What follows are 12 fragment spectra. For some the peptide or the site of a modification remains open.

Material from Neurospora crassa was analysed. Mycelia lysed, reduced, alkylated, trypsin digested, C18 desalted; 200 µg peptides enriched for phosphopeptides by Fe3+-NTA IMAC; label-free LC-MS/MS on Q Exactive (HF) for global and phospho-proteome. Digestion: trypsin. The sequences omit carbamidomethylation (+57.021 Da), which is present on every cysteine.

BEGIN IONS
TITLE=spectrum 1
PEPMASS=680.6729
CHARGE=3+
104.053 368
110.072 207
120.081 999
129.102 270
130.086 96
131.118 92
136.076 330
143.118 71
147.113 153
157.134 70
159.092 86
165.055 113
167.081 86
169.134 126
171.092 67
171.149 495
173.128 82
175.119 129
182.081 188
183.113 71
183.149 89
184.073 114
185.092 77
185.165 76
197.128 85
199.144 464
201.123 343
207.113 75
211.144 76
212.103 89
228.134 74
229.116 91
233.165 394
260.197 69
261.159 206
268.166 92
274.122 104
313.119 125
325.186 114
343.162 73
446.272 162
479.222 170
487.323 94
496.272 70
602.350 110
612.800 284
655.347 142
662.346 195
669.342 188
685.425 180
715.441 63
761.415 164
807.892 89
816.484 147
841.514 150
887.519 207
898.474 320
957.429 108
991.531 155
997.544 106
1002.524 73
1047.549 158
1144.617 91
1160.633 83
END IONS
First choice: IFASFNDTFVHVTD(me)LSGR
Posterior probability: 20%
Lower-ranked matches: IFASFNDTFVHVTDLSGR(me) (10%)
Matched peaks under the best match:
| m/z | ion |
|---|---|
| 110.072 | imm(H) |
| 120.081 | imm(F) |
| 175.119 | y1 |
| 233.165 | a2 |
| 261.159 | b2 |
| 662.346 | y6 |
| 761.415 | y7 |
| 898.474 | y8 |
| 997.544 | y9 |
| 1144.617 | y10 |

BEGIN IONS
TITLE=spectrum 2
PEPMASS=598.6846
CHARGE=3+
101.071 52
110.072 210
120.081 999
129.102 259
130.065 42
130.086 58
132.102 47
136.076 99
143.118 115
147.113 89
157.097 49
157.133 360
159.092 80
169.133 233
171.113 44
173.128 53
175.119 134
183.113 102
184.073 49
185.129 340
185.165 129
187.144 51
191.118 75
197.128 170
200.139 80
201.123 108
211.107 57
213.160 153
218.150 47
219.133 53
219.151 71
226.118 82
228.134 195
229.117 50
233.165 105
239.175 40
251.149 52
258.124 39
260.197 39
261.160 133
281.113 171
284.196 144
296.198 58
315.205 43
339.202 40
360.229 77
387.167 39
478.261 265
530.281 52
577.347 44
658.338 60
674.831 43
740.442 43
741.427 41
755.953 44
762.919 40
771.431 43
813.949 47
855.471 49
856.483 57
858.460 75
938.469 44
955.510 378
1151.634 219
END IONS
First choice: not identified

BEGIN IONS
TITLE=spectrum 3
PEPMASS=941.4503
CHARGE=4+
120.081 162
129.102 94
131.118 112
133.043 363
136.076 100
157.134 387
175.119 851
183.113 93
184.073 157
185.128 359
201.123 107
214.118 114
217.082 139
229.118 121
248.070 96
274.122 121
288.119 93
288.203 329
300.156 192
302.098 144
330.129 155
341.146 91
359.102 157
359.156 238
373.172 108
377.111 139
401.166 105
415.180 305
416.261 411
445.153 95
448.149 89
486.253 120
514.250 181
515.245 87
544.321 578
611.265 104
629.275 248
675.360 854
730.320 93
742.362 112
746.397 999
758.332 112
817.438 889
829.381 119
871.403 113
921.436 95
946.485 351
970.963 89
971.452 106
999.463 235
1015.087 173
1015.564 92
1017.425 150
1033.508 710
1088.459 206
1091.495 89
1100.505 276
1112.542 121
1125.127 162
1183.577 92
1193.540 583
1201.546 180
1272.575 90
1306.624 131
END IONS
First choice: LADDVDLEQIAAETHGYVGSDIAALCSEAAMQQIR with an M+2 precursor
Posterior probability: 99%
Lower-ranked matches: none found
Order taken from the database: L1-A2, A12-Y17, G19-D21, I22-A24
Matched peaks:
| m/z | ion |
|---|---|
| 133.043 | imm(C(cam)) |
| 136.076 | imm(Y) |
| 157.134 | a2 |
| 175.119 | y1 |
| 185.128 | b2 |
| 201.123 | DL-CO internal |
| 217.082 | SE internal |
| 229.118 | DL internal |
| 248.070 | CS internal |
| 274.122 | LC internal |
| 288.119 | SEA internal |
| 288.203 | y2 |
| 300.156 | b3 |
| 302.098 | ADD internal |
| 330.129 | DDV internal |
| 359.102 | CSE-H2O internal |
| 359.156 | VGSD internal |
| 373.172 | AAET internal |
| 377.111 | CSE internal |
| 401.166 | ADDV internal |
| 415.180 | b4 |
| 416.261 | y3 |
| 445.153 | DDVD internal |
| 448.149 | CSEA internal |
| 486.253 | a5 |
| 514.250 | b5 |
| 544.321 | y4 |
| 611.265 | b6-H2O |
| 629.275 | b6 |
| 675.360 | y5 |
| 742.362 | b7 |
| 746.397 | y6 |
| 817.438 | y7 |
| 871.403 | b8 |
| 921.436 | b17 2+ |
| 946.485 | y8 |
| 970.963 | b18 2+ |
| 999.463 | b9 |
| 1033.508 | y9 |
| 1091.495 | b21-H2O 2+ |
| 1100.505 | b21 2+ |
| 1112.542 | b10 |
| 1183.577 | b11 |
| 1193.540 | y10 |
| 1306.624 | y11 |

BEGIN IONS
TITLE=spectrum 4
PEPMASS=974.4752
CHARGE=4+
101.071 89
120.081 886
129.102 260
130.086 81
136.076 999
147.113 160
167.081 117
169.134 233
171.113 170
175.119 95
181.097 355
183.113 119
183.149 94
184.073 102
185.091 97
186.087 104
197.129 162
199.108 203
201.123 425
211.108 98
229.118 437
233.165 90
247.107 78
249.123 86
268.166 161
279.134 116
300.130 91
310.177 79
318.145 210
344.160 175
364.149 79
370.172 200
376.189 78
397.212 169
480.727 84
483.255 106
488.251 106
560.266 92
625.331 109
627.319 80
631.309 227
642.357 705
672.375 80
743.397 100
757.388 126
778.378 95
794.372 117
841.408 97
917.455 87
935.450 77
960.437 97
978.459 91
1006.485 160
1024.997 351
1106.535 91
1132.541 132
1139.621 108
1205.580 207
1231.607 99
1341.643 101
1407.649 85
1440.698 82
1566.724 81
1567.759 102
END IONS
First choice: EVFPVAEYAYTTIPTYPSGQIGFMVCSKDPNANVK with an M+1 precursor
Posterior probability: 90%
Lower-ranked matches: none found
Order taken from the database: E1-V2, P4-Y8, Y10-I13, P14-T15, P17-I21, G22-M24, C26-K28, P30-V34
Matched peaks:
| m/z | ion |
|---|---|
| 101.071 | imm(Q) |
| 120.081 | imm(F) |
| 129.102 | y1-H2O |
| 130.086 | y1-NH3 |
| 136.076 | imm(Y) |
| 147.113 | y1 |
| 167.081 | PS-H2O internal |
| 169.134 | PV-CO internal |
| 171.113 | VA internal |
| 181.097 | PT-H2O internal |
| 185.091 | PS internal |
| 186.087 | GQ internal |
| 197.129 | PV internal |
| 199.108 | PT internal |
| 201.123 | a2 |
| 211.108 | b2-H2O |
| 229.118 | b2 |
| 268.166 | PVA internal |
| 300.130 | NAN internal |
| 364.149 | AEY internal |
| 370.172 | PSGQ internal |
| 376.189 | b3 |
| 483.255 | PSGQI internal |
| 625.331 | b6-H2O |
| 631.309 | PVAEYA internal |
| 642.357 | y6 |
| 757.388 | y7 |
| 935.450 | b8 |
| 1006.485 | b9 |
| 1024.997 | y19 2+ |
| 1106.535 | y20 2+ |
| 1132.541 | y10 |
| 1205.580 | y22 2+ |
| 1231.607 | y11 |
| 1566.724 | y14 |

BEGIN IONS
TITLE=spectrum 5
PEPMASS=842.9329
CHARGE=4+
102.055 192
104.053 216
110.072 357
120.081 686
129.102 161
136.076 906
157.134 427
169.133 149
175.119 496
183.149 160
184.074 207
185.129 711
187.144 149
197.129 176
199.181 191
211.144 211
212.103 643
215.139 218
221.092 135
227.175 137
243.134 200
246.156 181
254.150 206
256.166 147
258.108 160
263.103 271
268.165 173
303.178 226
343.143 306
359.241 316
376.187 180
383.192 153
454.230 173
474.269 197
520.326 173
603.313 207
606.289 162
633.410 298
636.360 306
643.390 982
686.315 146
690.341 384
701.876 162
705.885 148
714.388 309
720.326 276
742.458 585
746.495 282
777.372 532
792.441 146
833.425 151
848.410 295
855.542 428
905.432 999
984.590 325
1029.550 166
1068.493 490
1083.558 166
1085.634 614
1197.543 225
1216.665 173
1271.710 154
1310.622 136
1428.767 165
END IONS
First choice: ILGVHIIGPNAGEMIAEGTLALEYGASSEDIAR with an M+1 precursor
Posterior probability: 99%
Lower-ranked matches: none found
Order taken from the database: G3-H5, G8-A11, G12-E13, I15-A21
Matched peaks:
| m/z | ion |
|---|---|
| 102.055 | imm(E) |
| 104.053 | imm(M) |
| 110.072 | imm(H) |
| 136.076 | imm(Y) |
| 157.134 | IA-CO internal |
| 175.119 | y1 |
| 185.129 | IA internal |
| 187.144 | TL-CO internal |
| 197.129 | TL-H2O internal |
| 199.181 | a2 |
| 212.103 | PN internal |
| 215.139 | TL internal |
| 221.092 | YG internal |
| 227.175 | b2 |
| 243.134 | LE internal |
| 246.156 | y2 |
| 258.108 | AGE internal |
| 268.165 | IGP internal |
| 359.241 | y3 |
| 474.269 | y4 |
| 520.326 | b5 |
| 603.313 | y5 |
| 633.410 | b6 |
| 636.360 | b13 2+ |
| 690.341 | y6 |
| 701.876 | b14 2+ |
| 746.495 | b7 |
| 777.372 | y7 |
| 848.410 | y8 |
| 905.432 | y9 |
| 1029.550 | b21 2+ |
| 1068.493 | y10 |
| 1085.634 | b11 |
| 1197.543 | y11 |
| 1271.710 | b13 |
| 1310.622 | y12 |

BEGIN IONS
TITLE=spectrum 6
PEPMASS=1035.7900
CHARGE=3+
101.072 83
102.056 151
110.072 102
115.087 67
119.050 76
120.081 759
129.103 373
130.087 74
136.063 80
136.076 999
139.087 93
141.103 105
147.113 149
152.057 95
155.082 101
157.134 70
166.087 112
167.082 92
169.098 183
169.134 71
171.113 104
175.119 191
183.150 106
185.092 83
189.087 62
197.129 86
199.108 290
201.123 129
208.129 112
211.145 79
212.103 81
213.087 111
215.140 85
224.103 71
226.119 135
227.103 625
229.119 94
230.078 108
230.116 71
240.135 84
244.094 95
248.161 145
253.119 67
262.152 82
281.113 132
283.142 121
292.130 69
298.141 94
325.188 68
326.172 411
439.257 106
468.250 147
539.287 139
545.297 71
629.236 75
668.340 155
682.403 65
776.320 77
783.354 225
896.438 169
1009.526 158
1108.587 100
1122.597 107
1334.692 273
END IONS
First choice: NDT(ph)TNTFCGTTEYLAPEVLLDEAGYTK with an M+2 precursor
Posterior probability: 20%
Lower-ranked matches: NDTTNT(ph)FCGTTEYLAPEVLLDEAGYTK with an M+2 precursor (20%); NDTT(ph)NTFCGTTEYLAPEVLLDEAGYTK with an M+2 precursor (20%); NDTTNTFCGTTEY(ph)LAPEVLLDEAGYTK with an M+2 precursor (15%)
Matched peaks under the best match:
| m/z | ion |
|---|---|
| 102.056 | imm(E) |
| 120.081 | imm(F) |
| 129.103 | y1-H2O |
| 130.087 | y1-NH3 |
| 136.076 | imm(Y) |
| 147.113 | y1 |
| 230.078 | b2 |
| 248.161 | y2 |
| 292.130 | AGY internal |
| 298.141 | APE internal |
| 326.172 | PEV internal |
| 439.257 | PEVL internal |
| 468.250 | y4 |
| 539.287 | y5 |
| 776.320 | b7-H3PO4 |
| 783.354 | y7 |
| 896.438 | y8 |
| 1009.526 | y9 |
| 1108.587 | y10 |
| 1334.692 | y12 |

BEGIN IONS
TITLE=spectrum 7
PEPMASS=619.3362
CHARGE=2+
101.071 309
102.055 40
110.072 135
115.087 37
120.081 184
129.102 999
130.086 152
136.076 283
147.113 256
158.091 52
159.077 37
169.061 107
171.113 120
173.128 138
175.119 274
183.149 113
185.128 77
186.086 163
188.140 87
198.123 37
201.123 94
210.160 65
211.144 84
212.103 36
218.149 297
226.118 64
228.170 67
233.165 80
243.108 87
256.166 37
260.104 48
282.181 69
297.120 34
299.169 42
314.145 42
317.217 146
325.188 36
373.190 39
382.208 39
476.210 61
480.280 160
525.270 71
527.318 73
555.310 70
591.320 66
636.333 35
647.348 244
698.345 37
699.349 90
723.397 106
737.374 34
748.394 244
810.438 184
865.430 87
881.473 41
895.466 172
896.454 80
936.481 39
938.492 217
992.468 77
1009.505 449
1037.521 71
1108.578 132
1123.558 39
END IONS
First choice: IGQGASGSVYVAK with an M+1 precursor
Posterior probability: 99%
Lower-ranked matches: none found
Order taken from the database: G7-V9
Matched peaks:
| m/z | ion |
|---|---|
| 101.071 | imm(Q) |
| 129.102 | y1-H2O |
| 130.086 | y1-NH3 |
| 136.076 | imm(Y) |
| 147.113 | y1 |
| 171.113 | b2 |
| 201.123 | y2-NH3 |
| 218.149 | y2 |
| 243.108 | GQG internal |
| 299.169 | b3 |
| 314.145 | GQGA internal |
| 317.217 | y3 |
| 480.280 | y4 |
| 525.270 | y11-NH3 2+ |
| 723.397 | y7 |
| 810.438 | y8 |
| 881.473 | y9 |
| 938.492 | y10 |
| 1123.558 | y12 |

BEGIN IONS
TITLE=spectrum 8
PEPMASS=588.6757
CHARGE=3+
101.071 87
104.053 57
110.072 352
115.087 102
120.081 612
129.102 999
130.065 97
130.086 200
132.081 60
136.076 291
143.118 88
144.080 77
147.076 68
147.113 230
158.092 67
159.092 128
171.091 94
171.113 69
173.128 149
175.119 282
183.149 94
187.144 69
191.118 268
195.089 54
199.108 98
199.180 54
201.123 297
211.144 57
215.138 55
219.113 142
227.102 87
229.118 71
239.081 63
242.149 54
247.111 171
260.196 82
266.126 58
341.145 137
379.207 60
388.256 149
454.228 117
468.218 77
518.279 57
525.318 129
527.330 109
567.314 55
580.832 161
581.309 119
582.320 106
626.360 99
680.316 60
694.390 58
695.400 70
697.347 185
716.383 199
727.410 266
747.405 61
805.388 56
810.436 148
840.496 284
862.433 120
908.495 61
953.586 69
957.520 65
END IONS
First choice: DLKPENLLLTTHGALK with an M+1 precursor
Posterior probability: 99%
Lower-ranked matches: none found
Order taken from the database: D1-L2, K3-N6, G13-A14
Matched peaks:
| m/z | ion |
|---|---|
| 110.072 | imm(H) |
| 129.102 | y1-H2O |
| 130.086 | y1-NH3 |
| 147.113 | y1 |
| 201.123 | a2 |
| 229.118 | b2 |
| 242.149 | GAL internal |
| 260.196 | y2 |
| 266.126 | HGA internal |
| 341.145 | PEN internal |
| 379.207 | HGAL internal |
| 388.256 | y4 |
| 454.228 | PENL internal |
| 525.318 | y5 |
| 567.314 | PENLL internal |
| 626.360 | y6 |
| 680.316 | b6-NH3 |
| 695.400 | y13-NH3 2+ |
| 697.347 | b6 |
| 727.410 | y7 |
| 810.436 | b7 |
| 840.496 | y8 |
| 953.586 | y9 |

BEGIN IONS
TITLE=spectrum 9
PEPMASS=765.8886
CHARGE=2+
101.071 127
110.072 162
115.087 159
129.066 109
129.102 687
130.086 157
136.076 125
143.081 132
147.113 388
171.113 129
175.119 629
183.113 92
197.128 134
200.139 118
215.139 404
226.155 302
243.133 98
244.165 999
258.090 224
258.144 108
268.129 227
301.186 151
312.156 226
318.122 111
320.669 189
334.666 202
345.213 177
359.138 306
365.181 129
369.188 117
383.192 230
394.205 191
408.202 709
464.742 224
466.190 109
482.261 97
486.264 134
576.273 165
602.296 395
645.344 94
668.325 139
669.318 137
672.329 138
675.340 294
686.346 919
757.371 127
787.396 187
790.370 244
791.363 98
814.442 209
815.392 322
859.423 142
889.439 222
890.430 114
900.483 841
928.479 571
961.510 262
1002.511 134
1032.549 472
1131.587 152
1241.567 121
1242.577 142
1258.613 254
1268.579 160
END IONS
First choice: RGGHPYFIPCTPK with an M+1 precursor
Posterior probability: 99%
Lower-ranked matches: none found
Order taken from the database: R1-Y6, P9-C10
Matched peaks:
| m/z | ion |
|---|---|
| 110.072 | imm(H) |
| 129.102 | y1-H2O |
| 130.086 | y1-NH3 |
| 136.076 | imm(Y) |
| 147.113 | y1 |
| 226.155 | y2-H2O |
| 244.165 | y2 |
| 334.666 | b6 2+ |
| 345.213 | y3 |
| 359.138 | PCT internal |
| 408.202 | b7 2+ |
| 464.742 | b8 2+ |
| 602.296 | y5 |
| 668.325 | b6 |
| 787.396 | a7 |
| 815.392 | b7 |
| 900.483 | a8 |
| 928.479 | b8 |

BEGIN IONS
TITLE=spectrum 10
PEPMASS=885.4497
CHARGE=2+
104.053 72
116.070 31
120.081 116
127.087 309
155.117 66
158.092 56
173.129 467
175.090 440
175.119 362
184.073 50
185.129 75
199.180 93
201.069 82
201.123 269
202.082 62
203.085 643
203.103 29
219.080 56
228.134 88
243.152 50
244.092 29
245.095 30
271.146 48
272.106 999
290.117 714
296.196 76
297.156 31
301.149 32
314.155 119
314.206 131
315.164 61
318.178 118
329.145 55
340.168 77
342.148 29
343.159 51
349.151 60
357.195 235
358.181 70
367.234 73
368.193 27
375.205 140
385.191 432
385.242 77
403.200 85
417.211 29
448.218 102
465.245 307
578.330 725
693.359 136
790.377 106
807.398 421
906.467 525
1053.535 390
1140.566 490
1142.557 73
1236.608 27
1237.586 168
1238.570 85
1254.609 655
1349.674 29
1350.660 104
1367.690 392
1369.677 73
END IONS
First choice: AMSILNSFVNDIFE(me)R
Posterior probability: 90%
Lower-ranked matches: none found
Order taken from the database: A1-M2
Matched peaks:
| m/z | ion |
|---|---|
| 104.053 | imm(M) |
| 120.081 | imm(F) |
| 158.092 | y1-NH3 |
| 173.129 | SI-CO internal |
| 175.090 | a2 |
| 175.119 | y1 |
| 184.073 | NS-H2O internal |
| 201.069 | MS-H2O internal |
| 201.123 | SI internal |
| 202.082 | NS internal |
| 203.085 | b2 |
| 219.080 | MS internal |
| 228.134 | LN internal |
| 272.106 | b3-H2O |
| 290.117 | b3 |
| 296.196 | SIL-H2O internal |
| 297.156 | LNS-H2O internal |
| 301.149 | y2-NH3 |
| 314.206 | SIL internal |
| 315.164 | LNS internal |
| 318.178 | y2 |
| 329.145 | VND internal |
| 343.159 | NDI internal |
| 349.151 | NSF internal |
| 375.205 | a4 |
| 385.191 | b4-H2O |
| 403.200 | b4 |
| 448.218 | y3-NH3 |
| 465.245 | y3 |
| 578.330 | y4 |
| 693.359 | y5 |
| 790.377 | y6-NH3 |
| 807.398 | y6 |
| 906.467 | y7 |
| 1053.535 | y8 |
| 1140.566 | y9 |
| 1236.608 | y10-H2O |
| 1237.586 | y10-NH3 |
| 1254.609 | y10 |
| 1349.674 | y11-H2O |
| 1350.660 | y11-NH3 |
| 1367.690 | y11 |

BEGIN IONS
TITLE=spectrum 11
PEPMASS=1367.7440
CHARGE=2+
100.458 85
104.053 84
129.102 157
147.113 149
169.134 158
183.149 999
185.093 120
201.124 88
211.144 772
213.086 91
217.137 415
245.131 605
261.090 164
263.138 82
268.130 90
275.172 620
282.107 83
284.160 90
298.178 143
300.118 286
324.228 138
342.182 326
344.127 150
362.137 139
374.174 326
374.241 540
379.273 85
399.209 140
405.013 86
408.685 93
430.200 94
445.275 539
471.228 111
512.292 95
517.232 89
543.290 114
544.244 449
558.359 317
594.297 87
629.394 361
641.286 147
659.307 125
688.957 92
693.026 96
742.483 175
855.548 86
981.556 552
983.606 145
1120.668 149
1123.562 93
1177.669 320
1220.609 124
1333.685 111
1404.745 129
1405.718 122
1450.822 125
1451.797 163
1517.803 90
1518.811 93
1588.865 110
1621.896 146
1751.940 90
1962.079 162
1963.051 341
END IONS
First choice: LMETSPIPIMGICLGHQLLALAVGAK with an M+1 precursor
Posterior probability: 99%
Lower-ranked matches: none found
Order taken from the database: L1-M2, T4-P6, P8-I9, M10-I12, C13-G15, Q17-L18, G24-A25
Matched peaks:
| m/z | ion |
|---|---|
| 104.053 | imm(M) |
| 129.102 | y1-H2O |
| 147.113 | y1 |
| 183.149 | PI-CO internal |
| 185.093 | SP internal |
| 201.124 | y2-NH3 |
| 211.144 | PI internal |
| 217.137 | a2 |
| 245.131 | b2 |
| 261.090 | ME internal |
| 275.172 | y3 |
| 298.178 | SPI internal |
| 324.228 | IPI internal |
| 342.182 | PIM internal |
| 344.127 | MET-H2O internal |
| 362.137 | MET internal |
| 374.174 | b3 |
| 374.241 | y4 |
| 445.275 | y5 |
| 512.292 | PIMGI internal |
| 544.244 | b5-H2O |
| 558.359 | y6 |
| 629.394 | y7 |
| 641.286 | b6-H2O |
| 659.307 | b6 |
| 742.483 | y8 |
| 981.556 | y19 2+ |
| 983.606 | y10 |
| 1120.668 | y11 |
| 1450.822 | y14 |
| 1751.940 | y17 |
| 1962.079 | y19 |

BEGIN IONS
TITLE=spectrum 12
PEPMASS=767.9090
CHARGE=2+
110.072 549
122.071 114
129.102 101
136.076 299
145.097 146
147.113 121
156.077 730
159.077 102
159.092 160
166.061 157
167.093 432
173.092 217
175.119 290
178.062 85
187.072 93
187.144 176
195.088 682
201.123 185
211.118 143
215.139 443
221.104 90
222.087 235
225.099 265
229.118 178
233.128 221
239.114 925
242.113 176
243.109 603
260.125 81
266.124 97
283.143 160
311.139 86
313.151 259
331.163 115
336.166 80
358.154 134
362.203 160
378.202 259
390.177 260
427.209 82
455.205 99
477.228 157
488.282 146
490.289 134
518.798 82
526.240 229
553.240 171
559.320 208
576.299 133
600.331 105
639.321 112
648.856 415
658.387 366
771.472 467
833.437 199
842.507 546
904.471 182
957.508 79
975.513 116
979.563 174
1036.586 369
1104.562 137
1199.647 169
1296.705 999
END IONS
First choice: THPYGHAIVAGIE(me)R
Posterior probability: 85%
Lower-ranked matches: none found
Order taken from the database: T1-H2, I12-E13
Matched peaks:
| m/z | ion |
|---|---|
| 110.072 | imm(H) |
| 136.076 | imm(Y) |
| 167.093 | GH-CO internal |
| 175.119 | y1 |
| 195.088 | GH internal |
| 211.118 | a2 |
| 221.104 | b2-H2O |
| 239.114 | b2 |
| 266.124 | GHA internal |
| 336.166 | b3 |
| 455.205 | HPYG internal |
| 488.282 | y4 |
| 490.289 | y9 2+ |
| 518.798 | y10 2+ |
| 526.240 | PYGHA internal |
| 559.320 | y5 |
| 600.331 | y11 2+ |
| 639.321 | PYGHAI internal |
| 648.856 | y12 2+ |
| 658.387 | y6 |
| 771.472 | y7 |
| 842.507 | y8 |
| 979.563 | y9 |
| 1036.586 | y10 |
| 1104.562 | b11 |
| 1199.647 | y11 |
| 1296.705 | y12 |